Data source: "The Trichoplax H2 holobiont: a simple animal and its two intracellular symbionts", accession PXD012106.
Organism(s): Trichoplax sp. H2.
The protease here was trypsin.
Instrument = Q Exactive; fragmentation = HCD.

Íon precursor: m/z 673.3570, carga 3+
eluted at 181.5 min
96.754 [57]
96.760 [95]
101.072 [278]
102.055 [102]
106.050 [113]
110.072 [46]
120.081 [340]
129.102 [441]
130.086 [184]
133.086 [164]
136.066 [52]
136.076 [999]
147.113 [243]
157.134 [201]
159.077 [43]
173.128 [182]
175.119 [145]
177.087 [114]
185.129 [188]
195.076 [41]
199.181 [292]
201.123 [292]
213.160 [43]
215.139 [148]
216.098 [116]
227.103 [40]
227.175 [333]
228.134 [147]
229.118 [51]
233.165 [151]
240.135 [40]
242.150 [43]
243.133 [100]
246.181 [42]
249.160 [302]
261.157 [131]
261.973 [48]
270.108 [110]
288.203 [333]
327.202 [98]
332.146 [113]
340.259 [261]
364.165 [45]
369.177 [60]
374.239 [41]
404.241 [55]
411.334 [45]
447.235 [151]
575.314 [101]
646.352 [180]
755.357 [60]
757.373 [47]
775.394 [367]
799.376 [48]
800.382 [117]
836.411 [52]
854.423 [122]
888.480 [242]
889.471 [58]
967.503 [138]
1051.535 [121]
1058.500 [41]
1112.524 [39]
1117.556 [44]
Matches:
1. EKVEPGDVIYIEANSGAVK	0.90
Modified residues: none; Chemical formula: C89H144N22O31; Precursor error: +6.1 ppm; Share of listed intensity explained: 41%; Bond coverage: 10 of 18; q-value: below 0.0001; Source protein: RuvB-like helicase (TRIADDRAFT_50758, B3S640); Protein positions: 183-201; Precursor neutral mass: 2017.049 Da; Order not fixed by the main ion series: E1-D7, N14-S15, G16-A17
Peak identities:
a1	102.055
y1-18	129.102
y1-17	130.086
imm. Y	136.076
y1	147.113
int SGA	216.098
int GAV	228.134
b2-18	240.135
y2	246.181
int PGD	270.108
b7-18(2+)	369.177
y4	374.239
y6	575.314
y7	646.352
b7	755.357
y8	775.394
b8-18	836.411
b8	854.423
y9	888.480
b9	967.503
y10	1051.535